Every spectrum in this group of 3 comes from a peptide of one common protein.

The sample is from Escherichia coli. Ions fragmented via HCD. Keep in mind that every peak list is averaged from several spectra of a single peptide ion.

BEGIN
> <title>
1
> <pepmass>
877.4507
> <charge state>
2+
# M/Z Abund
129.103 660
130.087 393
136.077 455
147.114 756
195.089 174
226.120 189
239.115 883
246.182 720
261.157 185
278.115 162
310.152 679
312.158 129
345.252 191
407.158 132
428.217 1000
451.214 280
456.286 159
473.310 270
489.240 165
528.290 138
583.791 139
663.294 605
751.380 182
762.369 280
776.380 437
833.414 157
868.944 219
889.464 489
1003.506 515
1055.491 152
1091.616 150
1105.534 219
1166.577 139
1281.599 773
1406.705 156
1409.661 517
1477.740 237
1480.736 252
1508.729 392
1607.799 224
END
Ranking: {"RMYPDILNYDQVVK": 0.99}
Annotated peaks: y1-H2O = 129.103; y1-NH3 = 130.087; imm Y = 136.077; y1 = 147.114; y2 = 246.182; int. NY = 278.115; y3 = 345.252; int. YDQ = 407.158; b3 = 451.214; y4-NH3 = 456.286; y4 = 473.310; int. YPDI = 489.240; b9²⁺ = 583.791; b5 = 663.294; b6 = 776.380; prec-NH3²⁺ = 868.944; b7 = 889.464; b8 = 1003.506; y9 = 1091.616; b9 = 1166.577; b10 = 1281.599; b11 = 1409.661; a12 = 1480.736; b12 = 1508.729; b13 = 1607.799

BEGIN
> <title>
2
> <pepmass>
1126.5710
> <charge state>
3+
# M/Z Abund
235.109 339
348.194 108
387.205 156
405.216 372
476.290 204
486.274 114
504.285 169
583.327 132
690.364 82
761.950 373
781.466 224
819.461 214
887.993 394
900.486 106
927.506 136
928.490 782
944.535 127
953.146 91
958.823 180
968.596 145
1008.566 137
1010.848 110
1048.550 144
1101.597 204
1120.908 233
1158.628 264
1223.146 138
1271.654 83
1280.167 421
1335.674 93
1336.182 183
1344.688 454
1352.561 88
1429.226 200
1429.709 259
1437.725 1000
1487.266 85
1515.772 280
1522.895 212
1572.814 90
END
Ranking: {"SFLGVWENENGEQIHDGRNNLGVISLNLPR": 0.99}
Annotated peaks: b2 = 235.109; b3 = 348.194; b4-H2O = 387.205; b4 = 405.216; y9-NH3²⁺ = 476.290; b5-H2O = 486.274; b5 = 504.285; b6 = 690.364; y14²⁺ = 761.950; y15²⁺ = 819.461; y16²⁺ = 887.993; y17²⁺ = 944.535; y9 = 968.596; y18²⁺ = 1008.566; y27³⁺ = 1010.848; y28³⁺ = 1048.550; y20²⁺ = 1101.597; prec-NH3³⁺ = 1120.908; y21²⁺ = 1158.628; y22²⁺ = 1223.146; y23-NH3²⁺ = 1271.654; y23²⁺ = 1280.167; y24-H2O²⁺ = 1335.674; y24-NH3²⁺ = 1336.182; y24²⁺ = 1344.688; y25²⁺ = 1437.725; y26²⁺ = 1487.266; y27²⁺ = 1515.772; y14 = 1522.895

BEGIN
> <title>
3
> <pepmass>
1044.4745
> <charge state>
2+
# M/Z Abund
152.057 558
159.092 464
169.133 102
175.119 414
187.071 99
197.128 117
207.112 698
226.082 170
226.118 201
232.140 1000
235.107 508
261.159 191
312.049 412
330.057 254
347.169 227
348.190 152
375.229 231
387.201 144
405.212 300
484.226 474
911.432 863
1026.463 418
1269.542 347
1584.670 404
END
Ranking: {"SFLGVWENEN[+0.9840]GEQIHDGR": 0.99}
Annotated peaks: imm W = 159.092; y1 = 175.119; int. GE = 187.071; a2 = 207.112; y2 = 232.140; b2 = 235.107; int. FL = 261.159; y3 = 347.169; b3 = 348.190; b4-H2O = 387.201; b4 = 405.212; y4 = 484.226; y8 = 911.432; y9 = 1026.463; y11 = 1269.542; y13 = 1584.670

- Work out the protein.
  Anaerobic ribonucleoside-triphosphate reductase (nrdD, P28903).

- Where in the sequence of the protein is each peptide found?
  RMYPDILNYDQVVK (360-373), SFLGVWENENGEQIHDGR (386-403), SFLGVWENENGEQIHDGRNNLGVISLNLPR (386-415).

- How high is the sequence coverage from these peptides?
  They cover 6% of the protein, 44 of its 712 residues.